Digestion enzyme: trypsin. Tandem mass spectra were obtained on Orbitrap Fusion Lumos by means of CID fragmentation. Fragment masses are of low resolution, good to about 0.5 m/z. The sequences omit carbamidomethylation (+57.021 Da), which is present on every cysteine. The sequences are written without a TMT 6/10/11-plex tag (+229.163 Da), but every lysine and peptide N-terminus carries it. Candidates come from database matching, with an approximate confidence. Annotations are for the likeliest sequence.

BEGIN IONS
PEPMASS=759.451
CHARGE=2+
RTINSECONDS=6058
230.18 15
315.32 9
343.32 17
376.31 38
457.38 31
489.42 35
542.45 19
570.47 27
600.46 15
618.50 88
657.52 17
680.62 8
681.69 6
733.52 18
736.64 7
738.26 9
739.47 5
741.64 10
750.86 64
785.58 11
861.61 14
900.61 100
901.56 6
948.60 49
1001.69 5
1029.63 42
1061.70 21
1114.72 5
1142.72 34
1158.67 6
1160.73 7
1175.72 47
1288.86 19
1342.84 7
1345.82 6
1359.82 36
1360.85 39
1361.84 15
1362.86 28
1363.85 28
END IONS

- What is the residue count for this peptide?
  A total of 9 residues.

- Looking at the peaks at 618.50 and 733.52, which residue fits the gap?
  Between the peaks lies a gap of 115.02, matching aspartate (D), for which the residue mass is 115.03.

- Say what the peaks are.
  376.31 [y1 +K], 489.42 [y2 +I], 618.50 [y3 +E], 733.52 [y4 +D], 861.61 [y5 +Q], 948.60 [y6 +S], 1061.70 [y7 +L], 1175.72 [y8 +N], 343.32 [b1 +L], 457.38 [b2 +N], 570.47 [b3 +L], 657.52 [b4 +S], 785.58 [b5 +Q], 900.61 [b6 +D], 1029.63 [b7 +E], 1142.72 [b8 +I], 600.46 [y3-18], 1158.67 [y8-17], 315.32 [a1], 542.45 [a3], 1001.69 [a7], 1114.72 [a8], 750.86 [precursor-18(2+)], 901.56 [b6 M+1]

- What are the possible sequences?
  - LNLSQDEIK, very strong

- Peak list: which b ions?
  b1, b2, b3, b4, b5, b6, b7 and b8.

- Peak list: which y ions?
  y1, y2, y3, y4, y5, y6, y7 and y8.

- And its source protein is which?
  DNA replication ATP-dependent helicase/nuclease DNA2 (DNA2, P51530), residues 199 to 207.

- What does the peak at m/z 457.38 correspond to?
  m/z 457.38 = b2; the first 2 residues (LN), charge 1+.